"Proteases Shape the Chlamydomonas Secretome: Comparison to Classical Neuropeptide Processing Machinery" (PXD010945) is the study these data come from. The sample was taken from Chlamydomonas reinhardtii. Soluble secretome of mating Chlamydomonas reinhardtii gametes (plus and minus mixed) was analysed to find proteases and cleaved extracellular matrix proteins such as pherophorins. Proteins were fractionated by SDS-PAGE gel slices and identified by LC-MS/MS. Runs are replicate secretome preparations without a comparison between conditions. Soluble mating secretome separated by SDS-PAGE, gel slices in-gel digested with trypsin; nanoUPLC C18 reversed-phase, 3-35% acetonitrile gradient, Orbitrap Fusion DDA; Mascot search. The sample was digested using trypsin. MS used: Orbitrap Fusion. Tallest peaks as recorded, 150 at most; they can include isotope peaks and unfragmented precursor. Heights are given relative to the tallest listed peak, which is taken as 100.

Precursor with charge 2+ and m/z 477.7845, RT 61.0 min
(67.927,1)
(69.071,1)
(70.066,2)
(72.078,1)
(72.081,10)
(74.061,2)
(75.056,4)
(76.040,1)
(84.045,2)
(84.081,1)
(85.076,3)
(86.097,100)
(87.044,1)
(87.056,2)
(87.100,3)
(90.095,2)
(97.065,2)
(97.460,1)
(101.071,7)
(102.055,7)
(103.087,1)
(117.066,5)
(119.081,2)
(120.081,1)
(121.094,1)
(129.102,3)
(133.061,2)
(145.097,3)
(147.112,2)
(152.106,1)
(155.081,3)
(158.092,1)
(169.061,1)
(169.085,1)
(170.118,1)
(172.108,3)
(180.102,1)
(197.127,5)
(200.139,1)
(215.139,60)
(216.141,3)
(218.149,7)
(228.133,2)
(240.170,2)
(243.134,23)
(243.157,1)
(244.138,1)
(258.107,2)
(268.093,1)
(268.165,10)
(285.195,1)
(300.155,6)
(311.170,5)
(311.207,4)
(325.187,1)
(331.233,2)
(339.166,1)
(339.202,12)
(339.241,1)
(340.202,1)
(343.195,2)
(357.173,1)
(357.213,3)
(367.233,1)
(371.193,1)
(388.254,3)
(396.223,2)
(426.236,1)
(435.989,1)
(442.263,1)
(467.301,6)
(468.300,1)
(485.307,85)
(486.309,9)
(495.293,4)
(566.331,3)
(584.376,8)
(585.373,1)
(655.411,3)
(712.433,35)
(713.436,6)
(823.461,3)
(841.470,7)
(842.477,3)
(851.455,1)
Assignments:
147.112	y1 +K
218.149	y2 +A
331.233	y3 +L
388.254	y4 +G
485.307	y5 +P
243.157	y5 2+
584.376	y6 +V
655.411	y7 +A
712.433	y8 +G
841.470	y9 +E
243.134	b2 +LE
300.155	b3 +G
371.193	b4 +A
129.102	y1-H2O
200.139	y2-H2O
823.461	y9-H2O
215.139	a2
343.195	a4
155.081	int PG
197.127	int VP
228.133	int GAV
258.107	int EGA
268.165	int AVP
325.187	int GAVP
339.202	int PGLA
357.173	int EGAV
367.233	int VPGL
70.066	Imm-P
72.081	Imm-V
84.045	Imm-E-H2O
84.081	Imm-K-NH3
86.097	Imm-L/I
102.055	Imm-E
87.100	Imm-L/I iso1
216.141	a2 iso1
244.138	b2 iso1
340.202	int PGLA iso1
486.309	y5 iso1
713.436	y8 iso1
842.477	y9 iso1
Best hit: LEGAVPGLAK - secure
Monoisotopic mass: 953.5546 Da
Mass error: -0.1 ppm
Matched intensity: 83%
Cleavages seen: 9 of 9
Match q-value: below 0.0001
Source protein: E1 ubiquitin-activating enzyme (CHLRE_09g386400v5, A8J1C1)
Organism: Chlamydomonas reinhardtii
Measured neutral mass: 953.554 Da
Stretches of unproven order: none